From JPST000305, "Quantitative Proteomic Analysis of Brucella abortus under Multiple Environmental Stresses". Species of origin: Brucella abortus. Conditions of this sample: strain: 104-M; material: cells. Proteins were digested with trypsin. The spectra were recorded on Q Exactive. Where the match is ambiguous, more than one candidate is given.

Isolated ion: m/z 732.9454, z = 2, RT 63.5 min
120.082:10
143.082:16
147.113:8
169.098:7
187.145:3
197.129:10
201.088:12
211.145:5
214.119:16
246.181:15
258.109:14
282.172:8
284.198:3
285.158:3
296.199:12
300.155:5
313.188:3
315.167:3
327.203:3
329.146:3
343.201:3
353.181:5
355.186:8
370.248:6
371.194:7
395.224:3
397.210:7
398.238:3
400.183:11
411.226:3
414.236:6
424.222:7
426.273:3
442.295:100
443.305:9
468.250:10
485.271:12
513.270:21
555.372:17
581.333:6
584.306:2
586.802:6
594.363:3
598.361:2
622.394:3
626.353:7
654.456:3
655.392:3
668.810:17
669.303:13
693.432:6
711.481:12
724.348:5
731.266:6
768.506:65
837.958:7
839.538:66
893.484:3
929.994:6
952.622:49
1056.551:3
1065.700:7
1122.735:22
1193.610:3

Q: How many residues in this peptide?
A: It has 16 residues.

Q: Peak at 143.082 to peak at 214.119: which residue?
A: Gap of 71.037 observed, consistent with residue mass 71.037 for alanine (A).

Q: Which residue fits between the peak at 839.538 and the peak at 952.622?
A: Gap 113.084: leucine or isoleucine (L/I), residue mass 113.084.

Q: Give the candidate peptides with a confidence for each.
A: AAAEGLLAGGVLPVVK (confident, 99%)

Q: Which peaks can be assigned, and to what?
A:
147.113  y1
246.181  y2
654.456  y6
711.481  y7
768.506  y8
839.538  y9
952.622  y10
1065.700  y11
1122.735  y12
143.082  b2
214.119  b3
400.183  b5
513.270  b6
626.353  b7
485.271  a6
598.361  a7
197.129  internal PV
201.088  internal AE
211.145  internal LP
258.109  internal AEG
284.198  internal GLL
285.158  internal AGGV
296.199  internal PVV
300.155  internal EGL
327.203  internal GGVL
329.146  internal AAEG
371.194  internal AEGL

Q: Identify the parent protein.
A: beta-N-acetylhexosaminidase (BruAb1_0891, Q57DM8), residues 157 to 172.

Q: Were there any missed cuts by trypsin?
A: No missed cleavages.

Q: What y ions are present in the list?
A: y1, y2, y6, y7, y8, y9, y10, y11 and y12.